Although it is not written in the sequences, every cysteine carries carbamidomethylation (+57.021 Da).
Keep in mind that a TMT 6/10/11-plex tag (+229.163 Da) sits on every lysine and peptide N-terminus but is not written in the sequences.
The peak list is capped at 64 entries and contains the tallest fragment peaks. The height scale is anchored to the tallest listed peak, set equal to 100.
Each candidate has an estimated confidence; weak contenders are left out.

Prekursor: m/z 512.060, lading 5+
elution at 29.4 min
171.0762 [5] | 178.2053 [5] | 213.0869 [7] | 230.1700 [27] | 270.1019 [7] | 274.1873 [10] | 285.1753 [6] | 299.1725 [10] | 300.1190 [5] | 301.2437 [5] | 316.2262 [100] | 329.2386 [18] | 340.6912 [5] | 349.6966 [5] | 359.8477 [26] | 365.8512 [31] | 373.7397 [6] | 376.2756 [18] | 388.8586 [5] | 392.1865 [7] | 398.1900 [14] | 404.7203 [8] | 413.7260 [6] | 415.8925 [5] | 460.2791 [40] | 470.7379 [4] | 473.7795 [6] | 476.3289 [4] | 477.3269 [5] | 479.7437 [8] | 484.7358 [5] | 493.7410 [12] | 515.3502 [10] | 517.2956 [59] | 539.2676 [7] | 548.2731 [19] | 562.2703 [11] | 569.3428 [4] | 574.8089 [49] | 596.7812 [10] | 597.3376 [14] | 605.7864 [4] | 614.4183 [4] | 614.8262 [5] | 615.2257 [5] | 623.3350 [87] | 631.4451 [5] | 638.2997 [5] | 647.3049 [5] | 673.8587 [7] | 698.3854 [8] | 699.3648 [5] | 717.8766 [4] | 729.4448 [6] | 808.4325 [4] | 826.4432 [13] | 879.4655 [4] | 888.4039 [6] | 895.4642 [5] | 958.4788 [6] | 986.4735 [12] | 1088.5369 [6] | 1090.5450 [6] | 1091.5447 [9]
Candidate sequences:
1. VMHTQCHSTPDSAEDVRK: confident
Mods: only the fixed ones
Molecular formula: C100[13C]8H176N30[15N]2O35S2
Intensity explained: 74%
Cleavages seen: 15 of 17
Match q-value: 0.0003
Protein: Alpha-2-HS-glycoprotein (Ahsg, P29699)
Residues: 127-144
Protein's organism: Mus musculus
Order not shown by the fragments: A13-E14, V16-R17
Fragment matches:
m/z 376.2756: y_1
m/z 631.4451: y_3
m/z 316.2262: y_3++
m/z 373.7397: y_4++
m/z 473.7795: y_6++
m/z 517.2956: y_7++
m/z 574.8089: y_8++
m/z 623.3350: y_9++
m/z 415.8925: y_9+++
m/z 673.8587: y_10++
m/z 329.2386: b_1
m/z 460.2791: b_2
m/z 597.3376: b_3
m/z 299.1725: b_3++
m/z 698.3854: b_4
m/z 349.6966: b_4++
m/z 826.4432: b_5
m/z 413.7260: b_5++
m/z 986.4735: b_6
m/z 493.7410: b_6++
m/z 562.2703: b_7++
m/z 605.7864: b_8++
m/z 515.3502: y_2-NH3
m/z 614.4183: y_3-NH3
m/z 729.4448: y_4-NH3
m/z 614.8262: y_9-NH3++
m/z 340.6912: b_4-H2O++
m/z 808.4325: b_5-H2O
m/z 404.7203: b_5-H2O++
m/z 484.7358: b_6-H2O++
m/z 596.7812: b_8-H2O++
m/z 647.3049: b_9-H2O++
m/z 301.2437: a_1
m/z 569.3428: a_3
m/z 958.4788: a_6
m/z 213.0869: internal PD
m/z 300.1190: internal PDS
m/z 615.2257: internal PDSAED
m/z 230.1700: tag ion

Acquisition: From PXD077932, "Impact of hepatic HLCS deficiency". The sample was obtained from Mus musculus. Recorded for this sample: run type: fraction series; material: liver; genotype: Hlcs floxed; time: 24 h fasted; tmt mix: eGFP-injected control and iCre-injected Hlcs liver knockout; fraction: 14. The protein sample was treated with trypsin for digestion. Instrument: Orbitrap Fusion Lumos, HCD.